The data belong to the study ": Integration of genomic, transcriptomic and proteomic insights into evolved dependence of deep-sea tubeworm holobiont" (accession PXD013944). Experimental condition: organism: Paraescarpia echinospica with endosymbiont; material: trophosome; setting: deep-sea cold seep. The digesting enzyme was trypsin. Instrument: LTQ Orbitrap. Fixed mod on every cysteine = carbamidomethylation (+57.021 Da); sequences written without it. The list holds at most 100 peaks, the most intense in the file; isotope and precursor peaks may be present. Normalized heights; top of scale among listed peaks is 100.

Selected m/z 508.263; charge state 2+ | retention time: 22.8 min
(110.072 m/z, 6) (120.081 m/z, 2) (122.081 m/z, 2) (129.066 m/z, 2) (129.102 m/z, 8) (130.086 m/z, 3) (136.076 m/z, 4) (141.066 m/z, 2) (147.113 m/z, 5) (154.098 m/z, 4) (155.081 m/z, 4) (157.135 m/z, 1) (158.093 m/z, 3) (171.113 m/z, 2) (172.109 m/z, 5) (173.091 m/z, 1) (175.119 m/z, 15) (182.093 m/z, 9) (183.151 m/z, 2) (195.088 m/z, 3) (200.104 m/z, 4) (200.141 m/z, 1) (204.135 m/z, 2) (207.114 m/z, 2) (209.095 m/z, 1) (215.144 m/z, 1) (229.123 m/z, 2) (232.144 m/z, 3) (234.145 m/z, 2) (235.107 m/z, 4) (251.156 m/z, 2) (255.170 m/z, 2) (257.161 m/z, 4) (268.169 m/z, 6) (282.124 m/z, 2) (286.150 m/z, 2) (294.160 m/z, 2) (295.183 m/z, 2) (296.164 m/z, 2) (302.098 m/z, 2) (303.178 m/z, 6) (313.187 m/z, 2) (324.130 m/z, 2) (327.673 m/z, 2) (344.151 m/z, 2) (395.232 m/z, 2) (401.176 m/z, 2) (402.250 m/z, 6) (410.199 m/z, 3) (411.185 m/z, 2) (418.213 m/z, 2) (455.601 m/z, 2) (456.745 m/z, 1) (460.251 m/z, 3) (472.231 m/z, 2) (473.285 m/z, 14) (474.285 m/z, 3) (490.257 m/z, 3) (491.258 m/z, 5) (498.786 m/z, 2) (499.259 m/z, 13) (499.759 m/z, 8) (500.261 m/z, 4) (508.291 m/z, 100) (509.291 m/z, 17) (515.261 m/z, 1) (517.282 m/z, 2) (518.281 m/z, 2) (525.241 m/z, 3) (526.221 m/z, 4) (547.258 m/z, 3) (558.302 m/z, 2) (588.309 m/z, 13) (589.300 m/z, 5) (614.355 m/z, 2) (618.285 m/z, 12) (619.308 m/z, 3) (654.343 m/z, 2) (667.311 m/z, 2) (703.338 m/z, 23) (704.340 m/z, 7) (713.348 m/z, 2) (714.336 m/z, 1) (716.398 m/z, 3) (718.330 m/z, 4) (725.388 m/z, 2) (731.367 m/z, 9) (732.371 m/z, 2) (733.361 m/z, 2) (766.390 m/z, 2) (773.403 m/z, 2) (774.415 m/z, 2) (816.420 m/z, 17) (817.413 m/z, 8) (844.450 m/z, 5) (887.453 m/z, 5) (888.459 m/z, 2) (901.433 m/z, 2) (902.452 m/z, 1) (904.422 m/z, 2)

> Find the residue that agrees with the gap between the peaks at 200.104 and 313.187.
With a residue mass of 113.084, leucine or isoleucine (L/I) matches the gap of 113.083.

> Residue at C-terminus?
R = arginine.

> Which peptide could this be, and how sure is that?
1) QAIDDAVAGR (confident)

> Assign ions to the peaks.
175.119 y1
232.144 y2
303.178 y3
402.250 y4
473.285 y5
588.309 y6
703.338 y7
816.420 y8
887.453 y9
200.104 b2
313.187 b3
713.348 b7
158.093 y1-17
286.150 y3-17
182.093 b2-18
295.183 b3-18
296.164 b3-17
410.199 b4-18
411.185 b4-17
525.241 b5-18
526.221 b5-17
172.109 a2
499.259 prec-18^2+
129.066 internal-AG
171.113 internal-AV
302.098 internal-DDA
474.285 y5 13C
499.759 prec-18^2+ 13C
500.261 prec-18^2+ 13C2
704.340 y7 13C
888.459 y9 13C

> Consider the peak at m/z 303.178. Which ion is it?
The signal at m/z 303.178 is annotated y3: the last 3 residues (AGR), charge 1+.